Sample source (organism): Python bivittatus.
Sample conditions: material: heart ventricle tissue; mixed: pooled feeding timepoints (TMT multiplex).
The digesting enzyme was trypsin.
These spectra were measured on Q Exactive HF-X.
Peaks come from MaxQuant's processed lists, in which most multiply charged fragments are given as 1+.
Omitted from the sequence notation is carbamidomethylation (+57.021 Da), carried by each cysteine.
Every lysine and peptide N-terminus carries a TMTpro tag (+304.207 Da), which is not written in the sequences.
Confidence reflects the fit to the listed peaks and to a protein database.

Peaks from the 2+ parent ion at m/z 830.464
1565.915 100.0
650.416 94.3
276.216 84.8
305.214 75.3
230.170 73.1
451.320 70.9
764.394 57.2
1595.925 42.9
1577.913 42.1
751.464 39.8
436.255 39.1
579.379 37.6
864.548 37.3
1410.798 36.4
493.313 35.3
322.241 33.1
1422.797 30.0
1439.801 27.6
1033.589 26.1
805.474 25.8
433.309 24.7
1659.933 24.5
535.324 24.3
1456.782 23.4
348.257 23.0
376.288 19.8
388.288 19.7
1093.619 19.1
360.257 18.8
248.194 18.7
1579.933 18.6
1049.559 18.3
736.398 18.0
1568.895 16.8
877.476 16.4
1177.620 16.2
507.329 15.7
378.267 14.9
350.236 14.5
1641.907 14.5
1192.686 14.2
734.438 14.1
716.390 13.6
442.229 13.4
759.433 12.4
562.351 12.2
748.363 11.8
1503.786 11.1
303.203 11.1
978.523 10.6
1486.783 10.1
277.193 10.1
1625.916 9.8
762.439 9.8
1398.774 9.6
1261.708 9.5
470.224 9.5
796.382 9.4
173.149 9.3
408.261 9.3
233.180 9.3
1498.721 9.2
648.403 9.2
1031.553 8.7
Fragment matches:
305.21,whole tag
433.31,y1-H2O
442.23,int VNDL
451.32,y1
562.35,y2-NH3
579.38,y2
650.42,y3
734.44,y4-NH3
751.46,y4
796.38,b4
864.55,y5
1093.62,y7
1192.69,y8
1659.93,precursor
Proposed peptides:
  M[+31.9898]VNDLTAQK, 85%
  other, 15%
Modifications: dioxidation on M1
Elemental formula: C58[13C]14H124N14[15N]4O23S
Matched intensity: 30%
Bond coverage: 7 of 8
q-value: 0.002
Source protein: Myosin heavy chain, cardiac muscle isoform isoform X3 (LOC103050634, A0A9F2QWV4)
Protein positions: 1359-1367
Taxon: Python bivittatus
Measured neutral mass: 1658.913 Da
Order not fixed by the main ion series: N3-D4